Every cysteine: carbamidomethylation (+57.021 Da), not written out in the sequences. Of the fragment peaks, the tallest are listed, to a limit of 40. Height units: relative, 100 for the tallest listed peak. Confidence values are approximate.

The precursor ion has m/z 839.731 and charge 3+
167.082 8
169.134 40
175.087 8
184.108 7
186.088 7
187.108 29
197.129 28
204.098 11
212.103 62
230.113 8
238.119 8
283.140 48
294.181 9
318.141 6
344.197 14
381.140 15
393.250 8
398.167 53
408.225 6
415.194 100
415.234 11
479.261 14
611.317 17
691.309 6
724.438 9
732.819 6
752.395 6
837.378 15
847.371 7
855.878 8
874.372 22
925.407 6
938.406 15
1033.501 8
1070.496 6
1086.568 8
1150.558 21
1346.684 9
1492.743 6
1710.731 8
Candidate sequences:
* TGPDGKGM(ox)NPPSYYTQPVPVPNAN, 90%
PTMs: oxidation on M8
Elemental formula: C110H165N29O37S
Theoretical neutral mass: 2516.1642 Da
Matched intensity: 48%
Bond coverage: 6 of 23
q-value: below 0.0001
Organism: Mus musculus
Order not shown by the fragments: T1-N9, P10-Q16, P17-V18, P19-V20, A23-N24
Annotation:
y2: 204.098
y3: 318.141
y4: 415.194
y6: 611.317
b9: 874.372
b16: 1710.731
b16++: 855.878
y2-H2O: 186.088
y4-NH3: 398.167
b3-H2O: 238.119
internal PNA: 283.140
internal PVP: 294.181
internal PVPV: 393.250
internal PVPN: 408.225
internal PVPNA: 479.261

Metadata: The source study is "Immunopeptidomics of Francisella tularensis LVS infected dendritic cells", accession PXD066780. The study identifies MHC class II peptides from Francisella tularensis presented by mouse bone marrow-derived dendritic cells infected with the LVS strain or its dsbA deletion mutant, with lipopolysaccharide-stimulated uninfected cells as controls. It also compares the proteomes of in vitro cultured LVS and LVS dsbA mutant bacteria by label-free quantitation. No protease was used to prepare these peptides. Data were collected on Q Exactive.